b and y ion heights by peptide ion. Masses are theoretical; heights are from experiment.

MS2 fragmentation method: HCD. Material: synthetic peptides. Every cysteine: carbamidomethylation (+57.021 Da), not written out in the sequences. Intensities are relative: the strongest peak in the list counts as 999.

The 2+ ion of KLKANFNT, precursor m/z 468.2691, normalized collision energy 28
120.07 955 y1
234.11 555 y2
242.19 466 b2
351.72 200 b6^2
370.28 200 b3
381.18 89 y3
408.74 999 b7^2
441.32 133 b4
555.36 289 b5
694.35 600 y6
702.43 999 b6
807.44 733 y7
816.47 600 b7

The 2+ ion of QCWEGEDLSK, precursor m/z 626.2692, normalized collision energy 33
147.11 280 y1
234.14 589 y2
289.10 270 b2
347.23 310 y3
462.26 260 y4
475.18 50 b3
482.22 40 y8^2
562.24 30 y9^2
591.30 80 y5
648.32 999 y6
777.36 579 y7
790.28 10 b6
963.44 539 y8
1123.47 80 y9

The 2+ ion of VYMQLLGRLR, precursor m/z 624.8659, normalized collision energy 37
175.12 599 y1
263.14 999 b2
288.20 140 y2
307.71 40 y5^2
364.25 70 y6^2
394.18 130 b3
428.28 150 y7^2
444.30 30 y3
493.80 480 y8^2
501.33 200 y4
522.24 80 b4
575.33 589 y9^2
614.41 270 y5
635.32 60 b5
727.49 240 y6
748.41 20 b6
855.55 230 y7
961.53 200 b8
986.59 260 y8
1074.61 50 b9
1149.66 60 y9

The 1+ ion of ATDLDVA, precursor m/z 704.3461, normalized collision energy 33
173.09 230 b2
189.12 80 y2
288.12 999 b3
401.20 150 b4
516.23 539 b5
615.30 90 b6

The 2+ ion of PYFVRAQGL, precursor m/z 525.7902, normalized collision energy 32
132.10 50 y1
189.12 30 y2
261.12 230 b2
408.19 50 b3
431.73 30 b7^2
544.32 80 y5
643.39 210 y6
663.36 20 b5
734.40 20 b6
790.46 999 y7
862.46 30 b7
919.48 30 b8
953.52 649 y8

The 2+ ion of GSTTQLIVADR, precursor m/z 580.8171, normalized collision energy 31
145.06 50 b2
175.12 230 y1
246.11 10 b3
290.15 100 y2
347.16 40 b4
361.18 360 y3
407.74 40 y7^2
458.27 50 y8^2
460.25 749 y4
475.21 40 b5
508.79 10 y9^2
573.34 999 y5
588.30 80 b6
686.42 939 y6
701.38 40 b7
800.45 10 b8
814.48 519 y7
915.53 240 y8
1016.57 40 y9

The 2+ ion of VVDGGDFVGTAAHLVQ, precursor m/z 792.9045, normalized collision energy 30
147.08 310 y1
199.14 539 b2
246.14 110 y2
314.17 240 b3
496.29 380 y4
567.32 190 y5
613.79 160 b13^2
638.36 170 y6
690.31 210 b7
739.41 130 y7
796.43 999 y8
895.50 390 y9
1042.57 210 y10
1157.59 190 y11
1271.64 200 y13
1386.66 569 y14

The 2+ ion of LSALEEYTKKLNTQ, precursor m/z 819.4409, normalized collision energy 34
147.08 428 y1
201.12 347 b2
248.12 510 y2
272.16 999 b3
362.17 102 y3
385.24 143 b4
475.25 61 y4
498.28 61 y8^2
514.29 102 b5
562.80 102 y9^2
603.35 510 y5
627.32 143 y10^2
638.86 20 b11^2
643.33 82 b6
683.86 163 y11^2
695.88 20 b12^2
719.38 163 y12^2
731.44 326 y6
746.41 61 b13^2
762.90 163 y13^2
806.39 41 b7
832.49 387 y7
995.55 347 y8
1124.59 285 y9
1163.63 102 b10
1253.64 326 y10
1276.71 82 b11
1366.72 82 y11
1390.76 41 b12
1437.76 41 y12

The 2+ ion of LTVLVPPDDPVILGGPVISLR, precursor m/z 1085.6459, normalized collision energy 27
314.21 110 b3
427.29 180 b4
526.36 120 b5
798.48 20 y8
822.97 999 y16^2
872.50 30 y17^2
911.57 20 y9
1220.77 110 y12
1335.80 30 y13
1450.83 20 y14
1547.88 20 y15
1644.93 659 y16
1744.00 20 y17

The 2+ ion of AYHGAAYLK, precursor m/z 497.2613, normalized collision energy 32
147.11 430 y1
235.11 40 b2
260.20 110 y2
372.17 180 b3
380.21 999 y7^2
423.26 40 y3
429.19 50 b4
461.74 80 y8^2
494.30 50 y4
500.23 270 b5
565.33 60 y5
571.26 210 b6
622.36 500 y6
734.33 310 b7
759.41 230 y7
847.41 60 b8